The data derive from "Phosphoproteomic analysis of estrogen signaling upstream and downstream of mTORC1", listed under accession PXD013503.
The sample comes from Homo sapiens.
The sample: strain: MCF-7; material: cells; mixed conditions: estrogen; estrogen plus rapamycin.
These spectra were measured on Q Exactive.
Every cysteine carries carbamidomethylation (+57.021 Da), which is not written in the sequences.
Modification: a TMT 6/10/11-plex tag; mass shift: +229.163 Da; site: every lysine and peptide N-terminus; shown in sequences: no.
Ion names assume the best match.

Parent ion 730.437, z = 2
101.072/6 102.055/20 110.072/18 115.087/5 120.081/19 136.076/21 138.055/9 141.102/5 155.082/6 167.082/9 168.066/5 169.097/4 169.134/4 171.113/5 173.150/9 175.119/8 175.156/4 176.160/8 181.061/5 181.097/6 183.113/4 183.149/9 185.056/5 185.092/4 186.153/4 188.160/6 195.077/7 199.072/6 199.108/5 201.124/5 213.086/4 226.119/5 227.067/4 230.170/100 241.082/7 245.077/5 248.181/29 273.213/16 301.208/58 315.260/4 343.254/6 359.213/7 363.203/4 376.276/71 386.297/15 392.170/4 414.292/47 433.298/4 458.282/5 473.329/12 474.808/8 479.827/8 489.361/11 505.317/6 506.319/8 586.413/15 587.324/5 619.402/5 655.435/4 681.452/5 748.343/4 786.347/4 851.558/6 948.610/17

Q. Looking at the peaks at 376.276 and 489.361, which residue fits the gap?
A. The match is leucine or isoleucine (L/I): gap 113.085, residue mass 113.084.

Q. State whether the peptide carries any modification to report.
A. Yes, phosphorylation on S6.

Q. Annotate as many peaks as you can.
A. 376.276 y1 +K; 489.361 y2 +L; 586.413 y3 +P; 301.208 b1 +A; 414.292 b2 +L; 655.435 y4-H3PO4; 851.558 y6-H3PO4; 948.610 y7-H3PO4; 474.808 y7-H3PO4++; 273.213 a1; 386.297 a2; 681.452 prec-H3PO4++; 230.170 intact tag

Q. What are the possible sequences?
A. ALPPVS[Phospho]PLK [confident, 99%]

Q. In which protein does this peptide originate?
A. Eukaryotic translation initiation factor 4 gamma 1 (EIF4G1, Q04637), residues 1226 to 1234.

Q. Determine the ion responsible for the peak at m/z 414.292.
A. That's b2 at m/z 414.292, in other words the first 2 residues (AL), charge 1+.

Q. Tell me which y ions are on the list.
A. y1, y2 and y3.

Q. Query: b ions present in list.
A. b1 and b2.